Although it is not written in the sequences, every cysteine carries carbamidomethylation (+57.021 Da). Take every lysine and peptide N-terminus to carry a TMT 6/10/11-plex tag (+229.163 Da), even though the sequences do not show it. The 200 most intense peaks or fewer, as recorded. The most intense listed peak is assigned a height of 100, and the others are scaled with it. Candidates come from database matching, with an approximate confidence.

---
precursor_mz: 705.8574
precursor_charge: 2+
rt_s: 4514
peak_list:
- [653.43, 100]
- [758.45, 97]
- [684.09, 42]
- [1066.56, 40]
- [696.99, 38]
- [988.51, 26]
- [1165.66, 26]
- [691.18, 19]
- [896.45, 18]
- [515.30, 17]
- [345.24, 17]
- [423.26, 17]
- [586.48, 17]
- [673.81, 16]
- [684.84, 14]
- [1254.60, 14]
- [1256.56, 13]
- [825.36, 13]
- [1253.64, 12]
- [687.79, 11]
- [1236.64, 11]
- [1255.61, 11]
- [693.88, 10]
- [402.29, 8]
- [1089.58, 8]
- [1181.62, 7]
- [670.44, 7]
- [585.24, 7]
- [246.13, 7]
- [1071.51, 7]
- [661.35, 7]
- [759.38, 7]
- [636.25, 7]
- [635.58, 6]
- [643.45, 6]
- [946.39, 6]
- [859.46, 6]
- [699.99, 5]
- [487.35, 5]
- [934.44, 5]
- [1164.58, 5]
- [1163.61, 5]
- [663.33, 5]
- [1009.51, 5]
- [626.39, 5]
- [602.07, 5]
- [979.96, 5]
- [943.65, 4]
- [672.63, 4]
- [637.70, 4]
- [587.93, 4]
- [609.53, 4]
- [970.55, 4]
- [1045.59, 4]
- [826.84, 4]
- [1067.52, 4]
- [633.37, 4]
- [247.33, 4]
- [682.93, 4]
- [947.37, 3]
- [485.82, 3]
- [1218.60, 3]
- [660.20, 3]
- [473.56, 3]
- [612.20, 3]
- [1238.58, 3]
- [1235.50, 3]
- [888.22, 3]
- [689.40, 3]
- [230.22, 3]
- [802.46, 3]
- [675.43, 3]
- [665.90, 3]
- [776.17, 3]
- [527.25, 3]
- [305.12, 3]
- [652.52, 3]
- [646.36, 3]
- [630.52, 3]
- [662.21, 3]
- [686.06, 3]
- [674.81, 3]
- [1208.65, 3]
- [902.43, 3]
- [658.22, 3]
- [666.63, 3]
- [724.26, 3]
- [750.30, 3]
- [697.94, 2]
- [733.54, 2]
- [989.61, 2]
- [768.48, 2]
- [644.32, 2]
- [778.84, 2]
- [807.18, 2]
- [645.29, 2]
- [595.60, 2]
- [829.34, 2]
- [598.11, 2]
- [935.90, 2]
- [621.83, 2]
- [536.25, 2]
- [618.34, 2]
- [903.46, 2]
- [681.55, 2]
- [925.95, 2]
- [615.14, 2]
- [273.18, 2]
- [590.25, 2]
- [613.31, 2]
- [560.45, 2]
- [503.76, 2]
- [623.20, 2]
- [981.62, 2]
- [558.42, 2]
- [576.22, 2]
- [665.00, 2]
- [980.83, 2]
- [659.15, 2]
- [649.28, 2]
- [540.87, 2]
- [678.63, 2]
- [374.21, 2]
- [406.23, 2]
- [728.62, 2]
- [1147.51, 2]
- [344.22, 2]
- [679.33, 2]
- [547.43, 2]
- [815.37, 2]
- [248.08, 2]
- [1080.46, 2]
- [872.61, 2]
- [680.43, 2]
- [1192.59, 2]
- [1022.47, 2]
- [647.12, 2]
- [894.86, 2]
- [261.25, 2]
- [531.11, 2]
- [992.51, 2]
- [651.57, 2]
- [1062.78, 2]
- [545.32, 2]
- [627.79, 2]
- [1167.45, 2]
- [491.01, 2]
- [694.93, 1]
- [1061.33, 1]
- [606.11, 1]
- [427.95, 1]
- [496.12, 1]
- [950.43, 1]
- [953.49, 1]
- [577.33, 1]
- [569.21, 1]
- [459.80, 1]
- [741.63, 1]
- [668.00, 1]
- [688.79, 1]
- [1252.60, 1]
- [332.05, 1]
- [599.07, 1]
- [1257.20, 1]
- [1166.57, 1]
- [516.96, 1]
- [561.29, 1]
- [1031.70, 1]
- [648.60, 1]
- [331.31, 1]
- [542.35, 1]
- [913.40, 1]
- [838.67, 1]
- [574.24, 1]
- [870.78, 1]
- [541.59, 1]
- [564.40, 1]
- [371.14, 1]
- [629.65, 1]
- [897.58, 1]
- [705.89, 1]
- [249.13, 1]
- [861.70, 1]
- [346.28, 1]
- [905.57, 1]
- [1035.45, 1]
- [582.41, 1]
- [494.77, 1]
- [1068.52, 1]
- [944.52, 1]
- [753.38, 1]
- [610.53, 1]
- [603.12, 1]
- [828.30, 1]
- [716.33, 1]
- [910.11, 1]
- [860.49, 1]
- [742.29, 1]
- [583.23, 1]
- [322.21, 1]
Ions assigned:
423.26  y3+
653.43  y5+
768.48  y6+
825.36  y7+
896.45  y8+
1009.51  y9+
1066.56  y10+
345.24  b1+
402.29  b2+
515.30  b3+
586.48  b4+
643.45  b5+
758.45  b6+
859.46  b7+
988.51  b8+
1089.58  b9+
1236.64  b10+
626.39  b5-NH3+
970.55  b8-H2O+
1218.60  b10-H2O+
487.35  a3+
558.42  a4+
696.99  precursor-H2O++
644.32  b5+ isotope
759.38  b6+ isotope
860.49  b7+ isotope
897.58  y8+ isotope
989.61  b8+ isotope
1067.52  y10+ isotope
Proposed peptide: N(deam)GLAGDTETFR
Estimated probability: 0.99
Modified residues: deamidation on N1
Chemical formula: C57[13C]4H96N15[15N]O22
Calculated monoisotopic mass: 1409.6990 Da
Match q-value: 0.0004
Source protein: Chondroitin sulfate proteoglycan 4 (Cspg4, Q8VHY0)
Residues: 2271-2281
Observed mass: 1409.700 Da
Order taken from the database: none

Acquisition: Species sampled: Mus musculus. A biotinylated, photoreactive chemoproteomics probe mimicking the osteogenic oxysterol 20(S)-hydroxycholesterol was used to map its protein interactors in membranes of living mouse fibroblasts. Probe pulldowns with competition by 20(S)-hydroxycholesterol and related sterols were quantified by TMT multiplexing or label-free analysis. Enzymatic digestion was performed using trypsin. Fragmentation type: CID. Fragment masses are of low resolution, good to about 0.5 m/z.